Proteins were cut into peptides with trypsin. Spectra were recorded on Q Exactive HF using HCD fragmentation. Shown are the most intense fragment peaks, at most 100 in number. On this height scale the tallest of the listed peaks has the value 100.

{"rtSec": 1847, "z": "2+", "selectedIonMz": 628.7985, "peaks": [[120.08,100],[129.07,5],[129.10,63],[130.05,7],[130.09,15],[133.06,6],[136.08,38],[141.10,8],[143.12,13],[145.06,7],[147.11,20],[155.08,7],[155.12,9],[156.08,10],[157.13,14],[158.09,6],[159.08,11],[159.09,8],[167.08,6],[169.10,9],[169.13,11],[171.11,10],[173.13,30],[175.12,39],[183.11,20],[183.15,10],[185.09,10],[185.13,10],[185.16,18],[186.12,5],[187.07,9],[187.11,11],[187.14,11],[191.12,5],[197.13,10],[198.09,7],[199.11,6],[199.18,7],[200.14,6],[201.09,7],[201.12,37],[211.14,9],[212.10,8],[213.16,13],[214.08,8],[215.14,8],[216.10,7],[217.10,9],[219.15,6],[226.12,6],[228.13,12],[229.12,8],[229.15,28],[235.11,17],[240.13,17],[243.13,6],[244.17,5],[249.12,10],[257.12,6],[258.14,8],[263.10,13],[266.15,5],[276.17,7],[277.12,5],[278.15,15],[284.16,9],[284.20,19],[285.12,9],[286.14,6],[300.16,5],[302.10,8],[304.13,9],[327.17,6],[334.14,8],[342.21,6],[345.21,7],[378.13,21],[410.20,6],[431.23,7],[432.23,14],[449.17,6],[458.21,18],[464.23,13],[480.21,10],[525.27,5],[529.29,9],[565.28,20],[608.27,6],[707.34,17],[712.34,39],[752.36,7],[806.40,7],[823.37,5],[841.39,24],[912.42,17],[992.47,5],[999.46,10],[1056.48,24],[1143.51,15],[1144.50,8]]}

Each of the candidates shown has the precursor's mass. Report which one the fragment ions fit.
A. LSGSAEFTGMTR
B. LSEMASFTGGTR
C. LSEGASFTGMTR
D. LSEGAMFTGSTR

Which one? A, LSGSAEFTGMTR. For the b and y ions, the match counts are 12 for A, 6 for B, 8 for C and 6 for D.

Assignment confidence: 0.99
Interpreted peaks: y1 = 175.12, y2 = 276.17, y4 = 464.23, y5 = 565.28, y6 = 712.34, y7 = 841.39, y8 = 912.42, y9 = 999.46, y10 = 1056.48, y11 = 1143.51, b2 = 201.12, b3 = 258.14, y1-NH3 = 158.09, y7-H2O = 823.37, b2-H2O = 183.11, b3-H2O = 240.13, b4-H2O = 327.17, a2 = 173.13, internal-GSA-H2O = 198.09, internal-GSA = 216.10, immonium F = 120.08
Further peaks fit a co-eluting peptide: FDDAVVQSDMK, charge 2, m/z 627.79; its peaks: y1 = 147.11, b2 = 263.10, y2 = 278.15, b3 = 378.13, b4 = 449.17, y4 = 480.21, y5 = 608.27, y6 = 707.34, y9 = 992.47